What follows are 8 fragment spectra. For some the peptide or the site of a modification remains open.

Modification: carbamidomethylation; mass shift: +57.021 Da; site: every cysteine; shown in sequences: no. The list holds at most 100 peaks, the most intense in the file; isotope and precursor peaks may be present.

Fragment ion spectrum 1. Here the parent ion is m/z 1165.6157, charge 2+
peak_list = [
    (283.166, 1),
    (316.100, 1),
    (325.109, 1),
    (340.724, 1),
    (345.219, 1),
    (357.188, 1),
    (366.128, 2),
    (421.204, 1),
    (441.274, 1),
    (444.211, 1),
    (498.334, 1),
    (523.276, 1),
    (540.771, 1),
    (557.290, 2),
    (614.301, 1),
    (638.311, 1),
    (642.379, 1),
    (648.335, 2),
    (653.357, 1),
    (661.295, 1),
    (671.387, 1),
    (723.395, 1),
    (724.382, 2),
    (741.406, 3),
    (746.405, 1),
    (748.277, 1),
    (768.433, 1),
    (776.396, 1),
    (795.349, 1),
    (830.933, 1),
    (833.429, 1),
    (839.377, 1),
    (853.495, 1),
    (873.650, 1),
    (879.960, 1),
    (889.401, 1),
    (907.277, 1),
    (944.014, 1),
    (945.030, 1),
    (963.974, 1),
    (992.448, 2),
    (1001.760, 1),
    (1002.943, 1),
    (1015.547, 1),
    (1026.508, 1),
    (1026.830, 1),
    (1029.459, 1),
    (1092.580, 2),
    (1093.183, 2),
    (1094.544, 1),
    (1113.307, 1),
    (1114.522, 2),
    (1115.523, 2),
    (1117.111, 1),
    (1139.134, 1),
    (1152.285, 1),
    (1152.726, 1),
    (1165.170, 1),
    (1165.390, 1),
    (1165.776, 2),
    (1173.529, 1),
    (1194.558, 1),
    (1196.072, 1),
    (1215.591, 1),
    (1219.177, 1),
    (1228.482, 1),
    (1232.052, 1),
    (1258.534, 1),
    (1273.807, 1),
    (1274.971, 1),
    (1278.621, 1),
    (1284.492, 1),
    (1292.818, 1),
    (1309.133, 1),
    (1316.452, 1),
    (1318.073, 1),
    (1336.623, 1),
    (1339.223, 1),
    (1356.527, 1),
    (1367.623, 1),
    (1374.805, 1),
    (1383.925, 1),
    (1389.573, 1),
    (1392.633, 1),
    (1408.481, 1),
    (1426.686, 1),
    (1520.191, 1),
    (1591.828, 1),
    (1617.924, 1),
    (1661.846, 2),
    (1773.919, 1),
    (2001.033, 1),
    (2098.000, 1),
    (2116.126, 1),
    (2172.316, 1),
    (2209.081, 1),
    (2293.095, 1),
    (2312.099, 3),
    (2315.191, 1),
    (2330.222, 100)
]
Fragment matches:
- y3, 345.219
- y15^2+, 830.933
- y16, 1773.919
- y17^2+, 944.014
- b4, 444.211
- b5, 557.290
- b7, 741.406
- b16^2+, 879.960
- b6-NH3, 653.357
- b7-H2O, 723.395
- b7-NH3, 724.382
- prec, 2330.222
Peptide candidates:
#1 NTLDLIAPSPADVQHWVQGLR, probability 60%

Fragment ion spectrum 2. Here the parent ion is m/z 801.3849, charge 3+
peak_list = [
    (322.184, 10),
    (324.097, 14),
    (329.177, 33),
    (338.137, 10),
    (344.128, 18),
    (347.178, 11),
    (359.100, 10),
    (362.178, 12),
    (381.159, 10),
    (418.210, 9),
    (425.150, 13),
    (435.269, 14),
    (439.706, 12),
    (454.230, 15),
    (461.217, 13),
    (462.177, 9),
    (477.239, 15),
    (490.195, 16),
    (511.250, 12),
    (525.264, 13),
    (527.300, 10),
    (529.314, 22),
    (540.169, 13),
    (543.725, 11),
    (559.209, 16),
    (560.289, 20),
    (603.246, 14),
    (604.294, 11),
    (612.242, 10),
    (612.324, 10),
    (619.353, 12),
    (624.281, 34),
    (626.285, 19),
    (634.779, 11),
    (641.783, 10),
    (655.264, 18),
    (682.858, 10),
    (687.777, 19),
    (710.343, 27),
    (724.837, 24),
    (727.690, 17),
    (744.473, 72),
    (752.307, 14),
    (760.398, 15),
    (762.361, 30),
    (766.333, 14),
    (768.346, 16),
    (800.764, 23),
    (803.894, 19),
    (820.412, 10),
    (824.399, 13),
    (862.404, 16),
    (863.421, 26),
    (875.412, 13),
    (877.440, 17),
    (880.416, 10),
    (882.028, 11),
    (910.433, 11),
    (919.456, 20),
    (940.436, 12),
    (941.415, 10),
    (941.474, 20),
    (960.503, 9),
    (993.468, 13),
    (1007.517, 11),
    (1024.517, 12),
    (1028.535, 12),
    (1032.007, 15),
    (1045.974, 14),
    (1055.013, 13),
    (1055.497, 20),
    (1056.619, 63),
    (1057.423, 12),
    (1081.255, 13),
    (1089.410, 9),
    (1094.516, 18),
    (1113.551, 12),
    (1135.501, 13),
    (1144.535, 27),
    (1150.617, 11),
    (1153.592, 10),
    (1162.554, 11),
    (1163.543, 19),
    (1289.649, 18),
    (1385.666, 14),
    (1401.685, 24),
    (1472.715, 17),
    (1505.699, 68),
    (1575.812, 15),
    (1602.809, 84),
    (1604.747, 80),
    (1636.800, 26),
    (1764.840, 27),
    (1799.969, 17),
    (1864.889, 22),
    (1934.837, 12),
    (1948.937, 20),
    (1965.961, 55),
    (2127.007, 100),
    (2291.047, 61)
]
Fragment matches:
- y5, 624.281
- y7, 824.399
- y13^2+, 762.361
- y14, 1636.800
- y16, 1864.889
- y17, 1965.961
- b6, 766.333
- b8, 993.468
- b18^2+, 1055.013
- y7-CH4SO, 760.398
- y8-H2O^2+, 461.217
- y9-H2O^2+, 525.264
- y13-H2O, 1505.699
- y17-NH3, 1948.937
Peptide candidates:
#1 IYCTDLLNNDLKDSIVCAM[+15.9949]K, probability 90%
Calculated mass: 2401.1328 Da | Mass error: +0.0 ppm | Bond coverage: 8 of 19 | From protein: Sperm acrosome membrane-associated protein 3 (Spaca3, Q9D9X8) | Location: 170-189 | Order not shown by the fragments: I1-C3, D5-L6, N9-D13, S14-I15, V16-A18, M19-K20

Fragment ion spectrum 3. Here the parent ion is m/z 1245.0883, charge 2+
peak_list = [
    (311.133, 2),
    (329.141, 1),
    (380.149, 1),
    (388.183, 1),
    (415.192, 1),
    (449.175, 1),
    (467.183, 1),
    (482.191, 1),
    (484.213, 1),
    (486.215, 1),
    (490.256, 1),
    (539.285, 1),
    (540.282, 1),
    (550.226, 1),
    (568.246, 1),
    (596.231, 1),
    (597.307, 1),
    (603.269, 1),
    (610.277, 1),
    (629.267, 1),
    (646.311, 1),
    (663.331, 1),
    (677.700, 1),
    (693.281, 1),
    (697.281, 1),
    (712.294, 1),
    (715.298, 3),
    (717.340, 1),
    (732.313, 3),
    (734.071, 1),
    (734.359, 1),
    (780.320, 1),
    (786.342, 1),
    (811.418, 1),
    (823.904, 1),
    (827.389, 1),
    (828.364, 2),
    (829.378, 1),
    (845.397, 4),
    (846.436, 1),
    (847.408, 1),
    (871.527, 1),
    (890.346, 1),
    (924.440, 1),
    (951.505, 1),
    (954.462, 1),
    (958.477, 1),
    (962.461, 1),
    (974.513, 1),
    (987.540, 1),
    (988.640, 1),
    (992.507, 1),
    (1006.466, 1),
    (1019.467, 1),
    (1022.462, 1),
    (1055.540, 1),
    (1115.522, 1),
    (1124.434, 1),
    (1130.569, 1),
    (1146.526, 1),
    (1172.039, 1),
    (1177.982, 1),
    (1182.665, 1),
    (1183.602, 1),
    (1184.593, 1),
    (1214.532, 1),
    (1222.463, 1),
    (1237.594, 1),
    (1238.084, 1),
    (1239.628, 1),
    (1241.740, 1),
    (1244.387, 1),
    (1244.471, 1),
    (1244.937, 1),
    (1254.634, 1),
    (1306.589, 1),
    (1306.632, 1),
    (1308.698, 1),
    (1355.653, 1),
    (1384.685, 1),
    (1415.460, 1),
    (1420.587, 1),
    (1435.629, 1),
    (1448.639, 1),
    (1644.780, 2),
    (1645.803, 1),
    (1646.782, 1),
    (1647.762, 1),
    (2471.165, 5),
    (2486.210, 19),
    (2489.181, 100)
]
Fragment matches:
- y9, 962.461
- y10, 1019.467
- y13, 1306.589
- y16, 1644.780
- b4, 415.192
- b6, 603.269
- b7, 732.313
- b8, 845.397
- b10, 1055.540
- b11, 1183.602
- b12, 1254.634
- y23-H2O^2+, 1172.039
- b3-NH3, 311.133
- b5-H2O, 484.213
- b7-NH3, 715.298
- b8-H2O, 827.389
- b8-NH3, 828.364
- b9-H2O, 924.440
- b12-NH3, 1237.594
Peptide candidates:
#1 QAQSSTEIPLQAESGQGTEEEAAK, probability 60%

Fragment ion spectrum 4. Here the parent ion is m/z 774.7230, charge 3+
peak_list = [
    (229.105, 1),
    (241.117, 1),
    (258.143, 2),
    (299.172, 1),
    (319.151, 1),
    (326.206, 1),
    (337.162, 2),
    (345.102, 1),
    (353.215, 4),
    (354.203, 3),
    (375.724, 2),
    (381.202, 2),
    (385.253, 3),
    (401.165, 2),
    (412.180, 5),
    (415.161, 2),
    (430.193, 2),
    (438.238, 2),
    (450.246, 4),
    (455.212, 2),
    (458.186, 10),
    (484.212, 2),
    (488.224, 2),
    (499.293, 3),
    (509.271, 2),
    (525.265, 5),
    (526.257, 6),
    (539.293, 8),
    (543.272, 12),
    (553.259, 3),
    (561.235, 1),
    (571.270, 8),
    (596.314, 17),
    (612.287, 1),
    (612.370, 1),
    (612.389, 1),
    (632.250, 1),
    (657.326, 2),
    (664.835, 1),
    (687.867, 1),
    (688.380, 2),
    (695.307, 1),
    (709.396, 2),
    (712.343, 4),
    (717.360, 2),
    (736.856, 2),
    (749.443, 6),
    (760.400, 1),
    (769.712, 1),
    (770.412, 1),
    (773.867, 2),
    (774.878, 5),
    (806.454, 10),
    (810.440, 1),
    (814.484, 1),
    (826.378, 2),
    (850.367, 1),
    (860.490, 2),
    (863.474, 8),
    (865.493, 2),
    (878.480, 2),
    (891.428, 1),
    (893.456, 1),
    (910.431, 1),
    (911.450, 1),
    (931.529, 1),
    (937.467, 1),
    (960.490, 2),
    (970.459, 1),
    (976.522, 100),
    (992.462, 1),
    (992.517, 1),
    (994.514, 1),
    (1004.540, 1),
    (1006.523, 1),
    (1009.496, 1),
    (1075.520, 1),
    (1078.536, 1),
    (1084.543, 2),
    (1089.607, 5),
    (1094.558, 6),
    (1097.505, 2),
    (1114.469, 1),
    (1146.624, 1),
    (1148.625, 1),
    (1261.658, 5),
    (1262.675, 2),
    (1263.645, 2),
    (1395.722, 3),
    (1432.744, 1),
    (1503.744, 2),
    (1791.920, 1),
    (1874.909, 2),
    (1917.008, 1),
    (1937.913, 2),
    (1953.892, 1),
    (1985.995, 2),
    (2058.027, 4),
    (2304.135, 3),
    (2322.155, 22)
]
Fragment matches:
- y3, 385.253
- y4, 499.293
- y5, 612.389
- y6, 749.443
- y7, 878.480
- y9, 1094.558
- y12, 1395.722
- y17, 1985.995
- b3, 337.162
- b4, 450.246
- b6, 712.343
- b7, 826.378
- b17, 1937.913
- y7-H2O, 860.490
- y19-NH3^2+, 1084.543
- b3-H2O, 319.151
- b6-NH3, 695.307
- b8-H2O^2+, 455.212
- b10-H2O, 1097.505
- prec, 2322.155
Peptide candidates:
#1 HQAIFDNTTSLTDEHLNPIR, probability 90%
Calculated mass: 2321.1400 Da | Mass error: +3.1 ppm | Bond coverage: 11 of 19 | From protein: Receptor-interacting serine/threonine-protein kinase 1 (Ripk1, Q60855) | Location: 557-576 | Order not shown by the fragments: H1-A3, F5-D6, T9-L11, T12-D13, P18-R20

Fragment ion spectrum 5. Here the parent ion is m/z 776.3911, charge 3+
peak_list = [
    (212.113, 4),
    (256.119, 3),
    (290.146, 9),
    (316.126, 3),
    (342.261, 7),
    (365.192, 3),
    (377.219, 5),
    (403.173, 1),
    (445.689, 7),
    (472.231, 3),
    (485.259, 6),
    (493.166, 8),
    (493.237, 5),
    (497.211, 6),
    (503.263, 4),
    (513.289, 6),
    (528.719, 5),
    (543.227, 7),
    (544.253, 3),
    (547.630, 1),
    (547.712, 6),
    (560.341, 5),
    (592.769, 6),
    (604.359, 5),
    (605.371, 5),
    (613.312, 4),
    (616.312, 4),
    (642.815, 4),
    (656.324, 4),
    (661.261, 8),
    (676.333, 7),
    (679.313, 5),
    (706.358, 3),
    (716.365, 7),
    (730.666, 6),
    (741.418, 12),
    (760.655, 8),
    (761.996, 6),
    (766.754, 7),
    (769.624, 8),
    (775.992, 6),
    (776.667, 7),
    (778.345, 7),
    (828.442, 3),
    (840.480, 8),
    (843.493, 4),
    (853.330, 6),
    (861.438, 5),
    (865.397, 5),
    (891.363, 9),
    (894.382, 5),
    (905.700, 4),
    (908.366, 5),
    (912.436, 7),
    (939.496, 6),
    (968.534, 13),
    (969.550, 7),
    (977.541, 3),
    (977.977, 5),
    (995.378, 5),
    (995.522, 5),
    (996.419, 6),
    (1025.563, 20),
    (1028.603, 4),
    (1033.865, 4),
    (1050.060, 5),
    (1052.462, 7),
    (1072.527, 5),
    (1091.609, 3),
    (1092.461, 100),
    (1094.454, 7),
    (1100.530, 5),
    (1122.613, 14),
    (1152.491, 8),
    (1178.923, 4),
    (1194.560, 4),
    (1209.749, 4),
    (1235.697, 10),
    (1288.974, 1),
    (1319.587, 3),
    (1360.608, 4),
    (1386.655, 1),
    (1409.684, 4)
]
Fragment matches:
- y2, 290.146
- y7, 908.366
- y9, 1092.461
- b7, 741.418
- b8, 840.480
- b9, 968.534
- b10, 1025.563
- b10^2+, 513.289
- b11, 1122.613
- b12, 1235.697
- y5-H2O, 661.261
- y7-H2O^2+, 445.689
Peptide candidates:
#1 LAALKDEVQGPIPSTQEMEDR, probability 90%
Calculated mass: 2326.1475 Da | Mass error: +1.7 ppm | Bond coverage: 8 of 20 | From protein: Abscission/NoCut checkpoint regulator (Zfyve19, Q9DAZ9) | Location: 128-148 | Order not shown by the fragments: L1-E7, P13-S14, T15-E19, D20-R21

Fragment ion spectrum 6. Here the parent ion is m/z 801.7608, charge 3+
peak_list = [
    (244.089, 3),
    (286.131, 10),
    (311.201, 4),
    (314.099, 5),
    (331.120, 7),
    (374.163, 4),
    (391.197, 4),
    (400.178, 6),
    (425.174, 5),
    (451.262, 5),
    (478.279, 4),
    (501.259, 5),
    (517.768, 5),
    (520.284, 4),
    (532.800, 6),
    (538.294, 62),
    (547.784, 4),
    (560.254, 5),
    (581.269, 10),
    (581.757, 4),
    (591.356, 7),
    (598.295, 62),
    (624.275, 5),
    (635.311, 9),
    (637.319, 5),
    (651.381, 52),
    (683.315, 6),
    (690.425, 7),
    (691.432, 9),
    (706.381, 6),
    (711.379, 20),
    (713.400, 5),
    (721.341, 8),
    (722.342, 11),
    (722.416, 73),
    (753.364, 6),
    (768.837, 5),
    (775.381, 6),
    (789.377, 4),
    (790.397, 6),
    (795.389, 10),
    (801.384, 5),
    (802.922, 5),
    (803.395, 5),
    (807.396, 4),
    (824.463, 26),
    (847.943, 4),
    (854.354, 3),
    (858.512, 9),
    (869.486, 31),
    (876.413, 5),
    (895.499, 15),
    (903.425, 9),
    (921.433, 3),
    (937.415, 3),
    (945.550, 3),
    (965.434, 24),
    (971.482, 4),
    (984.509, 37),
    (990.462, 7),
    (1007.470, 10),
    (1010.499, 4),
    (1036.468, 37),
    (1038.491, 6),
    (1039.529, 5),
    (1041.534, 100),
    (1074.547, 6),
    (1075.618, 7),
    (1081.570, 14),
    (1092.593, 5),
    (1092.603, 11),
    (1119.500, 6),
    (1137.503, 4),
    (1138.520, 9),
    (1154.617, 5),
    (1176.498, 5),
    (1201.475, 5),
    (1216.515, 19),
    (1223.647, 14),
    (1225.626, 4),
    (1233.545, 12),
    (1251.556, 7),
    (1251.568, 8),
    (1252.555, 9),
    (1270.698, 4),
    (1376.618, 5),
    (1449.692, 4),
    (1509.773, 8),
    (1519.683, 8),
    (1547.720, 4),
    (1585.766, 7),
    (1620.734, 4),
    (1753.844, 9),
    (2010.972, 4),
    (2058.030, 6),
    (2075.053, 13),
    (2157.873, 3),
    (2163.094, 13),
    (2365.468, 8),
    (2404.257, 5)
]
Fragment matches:
- y4, 598.295
- y5, 711.379
- y6, 824.463
- y7, 895.499
- y9, 1081.570
- b4, 478.279
- b5, 591.356
- b6, 690.425
- b10, 1092.603
- b11, 1223.647
- b15^2+, 790.397
- y4-NH3, 581.269
- b8-H2O, 858.512
- b9-H2O, 945.550
- b10-NH3^2+, 538.294
Peptide candidates:
#1 VLQHLVVSSEMVGEALLPYYR, probability 99%
Calculated mass: 2402.2668 Da | Mass error: -2.6 ppm | Bond coverage: 10 of 20 | From protein: Parkin coregulated gene protein homolog (Pacrg, Q9DAK2) | Location: 155-175 | Order not shown by the fragments: V1-H4, V7-E10, G13-E14, P18-R21

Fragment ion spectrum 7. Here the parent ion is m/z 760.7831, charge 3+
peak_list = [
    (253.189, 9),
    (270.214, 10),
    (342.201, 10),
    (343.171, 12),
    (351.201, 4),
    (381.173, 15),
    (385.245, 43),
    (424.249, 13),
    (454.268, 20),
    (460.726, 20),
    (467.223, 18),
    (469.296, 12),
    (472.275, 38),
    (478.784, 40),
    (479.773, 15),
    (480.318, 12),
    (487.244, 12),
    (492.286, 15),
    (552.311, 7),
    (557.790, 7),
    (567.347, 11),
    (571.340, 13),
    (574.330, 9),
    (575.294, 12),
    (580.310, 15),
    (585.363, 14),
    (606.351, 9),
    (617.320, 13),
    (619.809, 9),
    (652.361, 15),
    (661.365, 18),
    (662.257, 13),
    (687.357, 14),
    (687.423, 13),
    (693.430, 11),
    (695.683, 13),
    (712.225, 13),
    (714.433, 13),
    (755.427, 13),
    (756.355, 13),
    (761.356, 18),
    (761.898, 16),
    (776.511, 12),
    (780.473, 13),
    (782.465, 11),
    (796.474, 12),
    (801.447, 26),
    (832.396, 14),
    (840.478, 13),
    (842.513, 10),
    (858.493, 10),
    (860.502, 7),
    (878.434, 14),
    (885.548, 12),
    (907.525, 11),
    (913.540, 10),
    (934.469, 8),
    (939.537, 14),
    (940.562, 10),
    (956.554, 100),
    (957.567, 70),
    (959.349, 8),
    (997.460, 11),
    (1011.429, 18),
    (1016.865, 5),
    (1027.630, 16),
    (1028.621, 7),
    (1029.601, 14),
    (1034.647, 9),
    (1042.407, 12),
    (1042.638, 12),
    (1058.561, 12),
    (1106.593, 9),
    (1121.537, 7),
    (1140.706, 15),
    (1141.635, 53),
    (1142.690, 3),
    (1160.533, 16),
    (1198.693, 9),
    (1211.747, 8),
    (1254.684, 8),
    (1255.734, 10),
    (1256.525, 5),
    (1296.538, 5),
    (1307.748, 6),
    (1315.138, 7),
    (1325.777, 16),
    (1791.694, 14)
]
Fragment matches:
- y5, 574.330
- y6, 661.365
- y9, 956.554
- y9^2+, 478.784
- y11, 1141.635
- b4, 385.245
- b5, 472.275
- b6, 585.363
- b10, 913.540
- y3-NH3, 343.171
- y9-NH3, 939.537
- y16-NH3^2+, 796.474
- b5-H2O, 454.268
- b6-H2O, 567.347
- b14-NH3, 1307.748
- a3, 270.214
- a10, 885.548
Peptide candidates:
#1 ALLSSLSGALLLNAPVVSITQGR, probability 90%
Calculated mass: 2279.3213 Da | Mass error: +2.7 ppm | Bond coverage: 8 of 22 | From protein: L-amino-acid oxidase (Il4i1, O09046) | Location: 271-293 | Order not shown by the fragments: A1-S4, S7-L10, N13-A14, P15-V17, I19-R23

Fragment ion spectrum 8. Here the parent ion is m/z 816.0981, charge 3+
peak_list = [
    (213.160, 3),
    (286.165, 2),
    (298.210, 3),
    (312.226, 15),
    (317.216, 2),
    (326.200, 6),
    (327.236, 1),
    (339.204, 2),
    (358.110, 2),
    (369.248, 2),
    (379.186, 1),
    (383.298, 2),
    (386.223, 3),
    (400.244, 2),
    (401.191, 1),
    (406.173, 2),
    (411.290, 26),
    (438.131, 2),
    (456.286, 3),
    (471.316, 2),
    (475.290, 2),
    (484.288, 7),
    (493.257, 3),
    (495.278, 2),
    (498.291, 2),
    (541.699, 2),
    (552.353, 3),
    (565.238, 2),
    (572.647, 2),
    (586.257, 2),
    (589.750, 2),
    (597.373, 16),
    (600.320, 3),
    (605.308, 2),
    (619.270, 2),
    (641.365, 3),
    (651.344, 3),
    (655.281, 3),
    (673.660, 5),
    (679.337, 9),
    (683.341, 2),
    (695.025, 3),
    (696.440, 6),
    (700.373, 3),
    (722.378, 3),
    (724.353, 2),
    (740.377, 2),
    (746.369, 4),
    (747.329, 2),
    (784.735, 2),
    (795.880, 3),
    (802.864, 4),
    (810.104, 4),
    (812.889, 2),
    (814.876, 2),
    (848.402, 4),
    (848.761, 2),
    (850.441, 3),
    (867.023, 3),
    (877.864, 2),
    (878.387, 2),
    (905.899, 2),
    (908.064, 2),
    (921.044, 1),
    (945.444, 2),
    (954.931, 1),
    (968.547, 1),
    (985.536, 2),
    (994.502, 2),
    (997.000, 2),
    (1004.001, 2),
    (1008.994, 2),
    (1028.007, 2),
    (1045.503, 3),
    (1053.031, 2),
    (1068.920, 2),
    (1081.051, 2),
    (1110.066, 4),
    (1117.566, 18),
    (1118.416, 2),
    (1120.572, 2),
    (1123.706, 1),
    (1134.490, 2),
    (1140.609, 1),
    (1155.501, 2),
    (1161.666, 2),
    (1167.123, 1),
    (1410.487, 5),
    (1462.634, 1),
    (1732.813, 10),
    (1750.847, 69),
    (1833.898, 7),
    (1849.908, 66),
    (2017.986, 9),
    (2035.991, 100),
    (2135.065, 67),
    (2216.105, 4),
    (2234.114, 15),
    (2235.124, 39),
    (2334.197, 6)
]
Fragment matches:
- y3, 317.216
- y5, 475.290
- y11, 1140.609
- y17, 1750.847
- y18, 1849.908
- y19, 2035.991
- y20, 2135.065
- y21, 2234.114
- y21^2+, 1117.566
- y22^2+, 1167.123
- b2, 213.160
- b3, 312.226
- b4, 411.290
- b5, 597.373
- b6, 696.440
- b9, 968.547
- b13^2+, 722.378
- y10-H2O, 985.536
- y12-H2O^2+, 605.308
- y17-H2O, 1732.813
- y19-H2O, 2017.986
- y21-H2O, 2216.105
- b19-H2O^2+, 1028.007
- a4, 383.298
- prec-H2O^3+, 810.104
- internal VVV, 298.210
- internal VVVW, 484.288
Peptide candidates:
#1 IVVVWVGTNNHSHTAEQVTGGIK, probability 99%
Calculated mass: 2445.2765 Da | Mass error: -1.6 ppm | Bond coverage: 11 of 22 | From protein: Platelet-activating factor acetylhydrolase IB subunit alpha1 (Pafah1b3, Q61205) | Location: 97-119 | Order not shown by the fragments: G7-N9, N10-S12, T14-V18, T19-G20, G21-K23

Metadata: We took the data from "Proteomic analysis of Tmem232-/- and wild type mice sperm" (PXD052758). The specimen is from Mus musculus. Digest: trypsin. The peptides were measured on timsTOF Pro. The software merged each recognised isotope cluster into one peak at charge 1.